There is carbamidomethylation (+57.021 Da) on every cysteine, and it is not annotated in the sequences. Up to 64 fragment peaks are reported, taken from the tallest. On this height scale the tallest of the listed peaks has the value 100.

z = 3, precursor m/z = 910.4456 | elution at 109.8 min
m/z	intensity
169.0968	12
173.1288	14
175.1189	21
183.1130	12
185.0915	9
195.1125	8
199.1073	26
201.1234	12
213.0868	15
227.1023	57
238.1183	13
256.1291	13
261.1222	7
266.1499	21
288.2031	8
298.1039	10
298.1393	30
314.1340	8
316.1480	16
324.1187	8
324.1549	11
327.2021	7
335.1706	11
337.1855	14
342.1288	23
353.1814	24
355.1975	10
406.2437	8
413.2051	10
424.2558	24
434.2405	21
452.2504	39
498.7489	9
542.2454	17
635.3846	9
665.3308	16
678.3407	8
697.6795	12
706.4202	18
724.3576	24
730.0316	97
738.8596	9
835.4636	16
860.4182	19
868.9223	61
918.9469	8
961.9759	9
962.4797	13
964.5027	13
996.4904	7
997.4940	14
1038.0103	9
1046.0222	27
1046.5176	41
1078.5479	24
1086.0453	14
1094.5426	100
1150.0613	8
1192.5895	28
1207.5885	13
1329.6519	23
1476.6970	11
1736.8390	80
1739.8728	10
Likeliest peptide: VTDPEPPASVPYFHNNEEASLFLR
Estimated confidence: secure
Precursor error: +0.6 ppm; Matched intensity: 78%; Taxon: Ruegeria pomeroyi; Measured neutral mass: 2728.315 Da; Order taken from the database: V1-T2, S9-V10, P11-Y12, S20-F22
Peaks accounted for:
169.0968	PA internal
173.1288	a2
175.1189	y1
183.1130	b2-H2O
185.0915	DP-CO internal
195.1125	PP internal
199.1073	PE-CO internal
201.1234	b2
213.0868	DP internal
227.1023	PE internal
238.1183	PAS-H2O internal
256.1291	PAS internal
261.1222	PY internal
266.1499	PPA internal
288.2031	y2
298.1393	b3-H2O
314.1340	TDP internal
316.1480	b3
324.1187	DPE-H2O internal
324.1549	PEP internal
342.1288	DPE internal
353.1814	PPAS internal
355.1975	PASV internal
413.2051	b4
452.2504	PPASV internal
542.2454	b5
635.3846	y5
665.3308	y11(2+)
706.4202	y6
738.8596	y12(2+)
835.4636	y7
860.4182	y14-NH3(2+)
868.9223	y14(2+)
961.9759	y16(2+)
962.4797	y16(2+)+i
964.5027	y8
997.4940	y17(2+)
1046.0222	y18(2+)
1046.5176	y18(2+)+i
1078.5479	y9
1086.0453	y19-NH3(2+)
1094.5426	y19(2+)
1150.0613	y20-H2O(2+)
1192.5895	y10
1207.5885	y21(2+)
1329.6519	y11
1476.6970	y12
1736.8390	y14

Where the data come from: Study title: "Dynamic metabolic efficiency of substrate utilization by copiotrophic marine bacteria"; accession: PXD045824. The study covers Alteromonas macleodii and Ruegeria pomeroyi DSS-3. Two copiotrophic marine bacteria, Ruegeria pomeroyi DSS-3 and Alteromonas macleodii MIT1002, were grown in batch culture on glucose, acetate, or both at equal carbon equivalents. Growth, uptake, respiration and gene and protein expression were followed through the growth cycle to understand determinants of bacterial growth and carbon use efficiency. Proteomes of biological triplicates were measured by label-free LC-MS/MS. Recorded for this sample: strain: DSS-3; material: cells; medium: acetate. Proteins were proteolysed with trypsin. Tandem mass spectra were obtained on Orbitrap Fusion.